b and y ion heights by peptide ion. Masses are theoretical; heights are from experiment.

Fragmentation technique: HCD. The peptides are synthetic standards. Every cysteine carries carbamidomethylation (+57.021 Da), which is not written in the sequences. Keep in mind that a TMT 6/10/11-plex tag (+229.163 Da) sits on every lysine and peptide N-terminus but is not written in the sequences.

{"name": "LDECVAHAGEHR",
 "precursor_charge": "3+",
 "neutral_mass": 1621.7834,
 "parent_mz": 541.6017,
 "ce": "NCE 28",
 "msms": [[175.119,70,"y1"],[312.178,68,"y2"],[353.673,88,"y6 2+"],[389.191,12,"y7 2+"],[458.281,21,"b2"],[498.242,61,"y4"],[518.741,23,"y9 2+"],[527.763,91,"b7 2+"],[563.282,49,"b8 2+"],[569.279,100,"y5"],[583.262,16,"y10 2+"],[587.324,23,"b3"],[656.314,95,"b10 2+"],[706.338,68,"y6"],[724.843,40,"b11 2+"],[747.354,63,"b4"],[777.375,35,"y7"],[846.423,33,"b5"],[876.443,11,"y8"],[917.460,81,"b6"]]}

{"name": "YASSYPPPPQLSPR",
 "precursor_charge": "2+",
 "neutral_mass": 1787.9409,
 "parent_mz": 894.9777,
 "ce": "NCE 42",
 "msms": [[175.119,22,"y1"],[272.172,35,"y2"],[359.204,14,"y3"],[393.234,100,"b1"],[397.730,8,"y7 2+"],[446.256,2,"y8 2+"],[464.271,62,"b2"],[472.288,10,"y4"],[551.303,68,"b3"],[600.346,3,"y5"],[638.335,88,"b4"],[663.346,2,"y12 2+"],[697.399,14,"y6"],[794.452,21,"y7"],[801.398,48,"b5"],[891.505,21,"y8"],[898.451,3,"b6"],[988.557,36,"y9"],[1151.621,5,"y10"],[1238.653,3,"y11"],[1325.685,3,"y12"],[1396.722,4,"y13"]]}

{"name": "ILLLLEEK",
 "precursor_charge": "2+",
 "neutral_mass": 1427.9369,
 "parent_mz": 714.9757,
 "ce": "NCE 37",
 "msms": [[343.254,97,"b1"],[376.276,50,"y1"],[456.338,94,"b2"],[487.310,2,"y6 2+"],[505.318,41,"y2"],[569.422,100,"b3"],[634.361,52,"y3"],[682.506,70,"b4"],[747.445,75,"y4"],[795.591,34,"b5"],[860.529,69,"y5"],[924.633,26,"b6"],[973.613,50,"y6"],[1053.676,15,"b7"],[1086.697,76,"y7"]]}

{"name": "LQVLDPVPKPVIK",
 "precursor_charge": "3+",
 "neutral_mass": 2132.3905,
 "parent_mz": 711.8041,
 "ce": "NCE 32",
 "msms": [[343.254,6,"b1"],[376.276,4,"y1"],[471.313,5,"b2"],[489.360,3,"y2"],[570.399,85,"y6 2+"],[619.934,2,"y7 2+"],[668.460,100,"y8 2+"],[683.465,5,"b4"],[685.481,18,"y4"],[724.966,15,"b9 2+"],[725.974,3,"y9 2+"],[782.516,2,"y10 2+"],[798.492,52,"b5"],[823.026,1,"b11 2+"],[832.050,1,"y11 2+"],[879.568,1,"b12 2+"],[895.545,1,"b6"],[896.079,2,"y12 2+"],[994.613,7,"b7"],[1139.792,5,"y6"]]}

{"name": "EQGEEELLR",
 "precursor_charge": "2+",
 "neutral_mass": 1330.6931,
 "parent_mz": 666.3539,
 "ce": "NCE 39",
 "msms": [[175.119,100,"y1"],[288.203,9,"y2"],[359.213,39,"b1"],[401.287,30,"y3"],[487.271,19,"b2"],[530.330,25,"y4"],[544.293,13,"b3"],[659.372,20,"y5"],[673.335,36,"b4"],[788.415,3,"y6"],[802.378,41,"b5"],[845.436,15,"y7"],[931.421,72,"b6"],[973.495,16,"y8"],[1044.505,25,"b7"],[1157.589,10,"b8"]]}

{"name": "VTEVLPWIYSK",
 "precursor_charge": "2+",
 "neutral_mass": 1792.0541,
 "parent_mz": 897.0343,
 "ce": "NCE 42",
 "msms": [[329.239,32,"b1"],[376.276,20,"y1"],[430.286,18,"b2"],[463.308,28,"y2"],[559.329,100,"b3"],[626.371,31,"y3"],[658.397,61,"b4"],[739.455,14,"y4"],[771.481,30,"b5"],[868.534,2,"b6"],[925.534,4,"y5"],[1022.587,22,"y6"],[1054.613,2,"b7"],[1135.671,3,"y7"]]}

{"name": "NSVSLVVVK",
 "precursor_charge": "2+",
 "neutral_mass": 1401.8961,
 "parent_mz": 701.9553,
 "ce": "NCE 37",
 "msms": [[344.213,42,"b1"],[376.276,100,"y1"],[431.245,64,"b2"],[475.344,64,"y2"],[530.314,45,"b3"],[574.413,57,"y3"],[617.346,55,"b4"],[673.481,34,"y4"],[730.430,78,"b5"],[786.565,14,"y5"],[829.498,90,"b6"],[873.597,40,"y6"],[928.567,54,"b7"],[972.665,8,"y7"],[1027.635,14,"b8"]]}

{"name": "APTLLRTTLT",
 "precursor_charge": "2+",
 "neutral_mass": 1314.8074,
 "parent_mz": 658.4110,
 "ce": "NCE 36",
 "msms": [[120.066,1,"y1"],[233.150,4,"y2"],[301.207,71,"b1"],[398.260,2,"b2"],[441.292,16,"b6 2+"],[491.816,4,"b7 2+"],[499.308,7,"b3"],[508.311,2,"y9 2+"],[542.340,12,"b8 2+"],[591.346,3,"y5"],[598.882,23,"b9 2+"],[612.392,27,"b4"],[704.430,3,"y6"],[725.476,16,"b5"],[817.514,4,"y7"],[918.562,6,"y8"],[1015.615,100,"y9"],[1083.672,1,"b8"]]}

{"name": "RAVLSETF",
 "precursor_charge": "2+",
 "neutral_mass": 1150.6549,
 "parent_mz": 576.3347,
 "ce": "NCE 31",
 "msms": [[166.086,45,"y1"],[267.134,51,"y2"],[335.234,9,"b4 2+"],[378.750,9,"b5 2+"],[386.271,5,"b1"],[443.271,93,"b6 2+"],[493.795,100,"b7 2+"],[669.461,14,"b4"],[756.493,11,"b5"],[885.536,67,"b6"],[986.583,18,"b7"]]}

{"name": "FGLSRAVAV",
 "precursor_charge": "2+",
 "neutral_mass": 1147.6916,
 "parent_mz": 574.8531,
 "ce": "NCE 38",
 "msms": [[118.086,24,"y1"],[189.123,77,"y2"],[288.192,3,"y3"],[377.239,36,"b1"],[386.737,3,"y8 2+"],[395.742,100,"b5 2+"],[431.261,40,"b6 2+"],[434.260,23,"b2"],[480.795,50,"b7 2+"],[515.330,5,"y5"],[516.314,43,"b8 2+"],[547.344,47,"b3"],[602.362,7,"y6"],[634.376,13,"b4"],[715.446,4,"y7"],[772.468,34,"y8"],[790.477,1,"b5"],[861.514,1,"b6"],[960.583,1,"b7"]]}

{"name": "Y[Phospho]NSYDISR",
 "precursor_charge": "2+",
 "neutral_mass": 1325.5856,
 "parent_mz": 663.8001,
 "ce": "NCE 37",
 "msms": [[175.119,71,"y1"],[262.151,20,"y2"],[375.235,100,"y3"],[473.200,13,"b1"],[490.262,8,"y4"],[587.243,13,"b2"],[653.325,5,"y5"],[674.275,13,"b3"],[740.357,10,"y6"],[837.338,10,"b4"],[854.400,13,"y7"],[952.365,85,"b5"],[1065.449,10,"b6"],[1152.481,12,"b7"]]}